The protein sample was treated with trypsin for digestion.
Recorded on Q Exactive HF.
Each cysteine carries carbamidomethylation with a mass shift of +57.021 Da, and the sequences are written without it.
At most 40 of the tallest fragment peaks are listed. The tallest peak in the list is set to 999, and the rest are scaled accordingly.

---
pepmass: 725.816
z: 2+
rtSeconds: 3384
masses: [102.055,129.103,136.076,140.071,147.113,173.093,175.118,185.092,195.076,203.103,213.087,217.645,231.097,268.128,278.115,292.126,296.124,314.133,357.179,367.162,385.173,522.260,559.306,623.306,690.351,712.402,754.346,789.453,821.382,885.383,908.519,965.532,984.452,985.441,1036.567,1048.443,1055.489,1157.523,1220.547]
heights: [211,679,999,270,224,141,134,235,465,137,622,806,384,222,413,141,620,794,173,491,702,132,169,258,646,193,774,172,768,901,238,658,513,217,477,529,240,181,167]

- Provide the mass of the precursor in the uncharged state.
  1449.617 Da, the result of (m/z minus 1.00728) times 2.

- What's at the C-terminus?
  Lysine (K)

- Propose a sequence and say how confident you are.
  1. ETTAYMMTDM(ox)LK [99%]

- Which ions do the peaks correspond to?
  136.076	imm. Y
885.383	y7
314.133	b3-18
754.346	y6
385.173	b4-18
129.103	y1-18
690.351	y6-64
213.087	b2-18
1048.443	y8
984.452	y8-64
231.097	b2
623.306	y5
1055.489	y9-64
147.113	y1
102.055	a1
559.306	y5-64
1220.547	y10
173.093	int(TA)
203.103	a2
522.260	y4

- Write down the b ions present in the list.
  b2.

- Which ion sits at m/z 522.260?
  m/z: 522.260 | Ion: y4 | Description: the last 4 residues (DMLK), charge 1+

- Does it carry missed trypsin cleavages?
  No missed cleavages.